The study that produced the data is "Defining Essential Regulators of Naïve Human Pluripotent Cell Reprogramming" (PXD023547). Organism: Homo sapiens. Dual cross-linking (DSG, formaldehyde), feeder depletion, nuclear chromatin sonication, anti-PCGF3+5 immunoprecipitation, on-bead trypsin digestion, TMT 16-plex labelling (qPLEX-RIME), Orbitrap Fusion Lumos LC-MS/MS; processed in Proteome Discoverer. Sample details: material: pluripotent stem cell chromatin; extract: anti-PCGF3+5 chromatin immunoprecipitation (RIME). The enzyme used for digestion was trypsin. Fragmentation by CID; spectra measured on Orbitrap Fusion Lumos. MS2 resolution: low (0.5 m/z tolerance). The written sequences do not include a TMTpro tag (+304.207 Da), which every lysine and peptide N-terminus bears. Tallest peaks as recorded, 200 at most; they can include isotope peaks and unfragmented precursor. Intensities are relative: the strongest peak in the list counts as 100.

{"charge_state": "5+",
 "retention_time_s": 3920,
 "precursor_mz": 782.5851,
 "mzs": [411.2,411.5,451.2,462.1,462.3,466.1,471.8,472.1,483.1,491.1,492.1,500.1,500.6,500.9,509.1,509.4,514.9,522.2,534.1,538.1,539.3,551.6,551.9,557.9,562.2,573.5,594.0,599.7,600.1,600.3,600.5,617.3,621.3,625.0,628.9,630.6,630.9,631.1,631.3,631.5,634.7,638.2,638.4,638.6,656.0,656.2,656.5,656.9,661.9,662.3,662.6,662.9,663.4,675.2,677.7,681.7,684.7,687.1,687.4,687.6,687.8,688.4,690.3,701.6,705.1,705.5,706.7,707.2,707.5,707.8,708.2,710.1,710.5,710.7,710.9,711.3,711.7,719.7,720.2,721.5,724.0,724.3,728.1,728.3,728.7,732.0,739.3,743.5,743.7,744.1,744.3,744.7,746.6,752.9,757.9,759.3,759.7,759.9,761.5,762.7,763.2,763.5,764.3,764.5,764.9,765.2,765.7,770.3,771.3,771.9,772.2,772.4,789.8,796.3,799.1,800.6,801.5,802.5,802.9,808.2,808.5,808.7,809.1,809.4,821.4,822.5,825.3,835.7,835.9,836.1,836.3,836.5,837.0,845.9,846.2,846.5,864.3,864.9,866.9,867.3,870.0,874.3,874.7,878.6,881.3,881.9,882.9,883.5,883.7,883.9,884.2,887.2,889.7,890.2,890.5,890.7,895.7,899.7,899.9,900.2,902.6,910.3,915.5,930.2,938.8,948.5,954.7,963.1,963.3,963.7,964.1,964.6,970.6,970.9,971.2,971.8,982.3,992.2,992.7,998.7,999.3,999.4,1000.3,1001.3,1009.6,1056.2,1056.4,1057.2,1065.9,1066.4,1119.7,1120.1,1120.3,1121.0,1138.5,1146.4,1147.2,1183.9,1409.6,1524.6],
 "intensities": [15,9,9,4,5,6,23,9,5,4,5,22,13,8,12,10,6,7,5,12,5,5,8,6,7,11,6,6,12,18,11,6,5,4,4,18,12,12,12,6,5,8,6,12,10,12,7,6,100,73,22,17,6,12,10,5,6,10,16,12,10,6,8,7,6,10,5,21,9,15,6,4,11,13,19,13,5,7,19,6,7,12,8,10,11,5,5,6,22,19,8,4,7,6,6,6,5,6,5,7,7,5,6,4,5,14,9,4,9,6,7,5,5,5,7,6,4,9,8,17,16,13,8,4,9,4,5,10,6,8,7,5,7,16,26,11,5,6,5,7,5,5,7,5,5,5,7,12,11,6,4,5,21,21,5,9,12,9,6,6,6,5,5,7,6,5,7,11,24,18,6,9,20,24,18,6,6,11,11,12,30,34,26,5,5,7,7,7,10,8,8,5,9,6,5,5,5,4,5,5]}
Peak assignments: 630.9 [y10 2+], 675.2 [y5], 687.4 [y11 2+], 707.5 [b7 2+], 720.2 [b4], 808.2 [y13 2+], 867.3 [b5], 889.7 [y14 2+], 963.7 [y15 2+], 999.4 [y8], 1000.3 [y8 iso1], 1065.9 [b13 2+], 1146.4 [y9]
Call: ADNN[Deamidated]FNKEQQNAFYEILNM[Oxidation]PNLNEEQR
Certainty: tentative, 45%
Other candidates: ADN[Deamidated]NFNKEQQNAFYEILNM[Oxidation]PNLNEEQR (speculative, 35%)
These differ only in where the modification sits.
Protein: Immunoglobulin G-binding protein A (spa, P38507); Position in protein: 154-180; Protein's organism: Staphylococcus aureus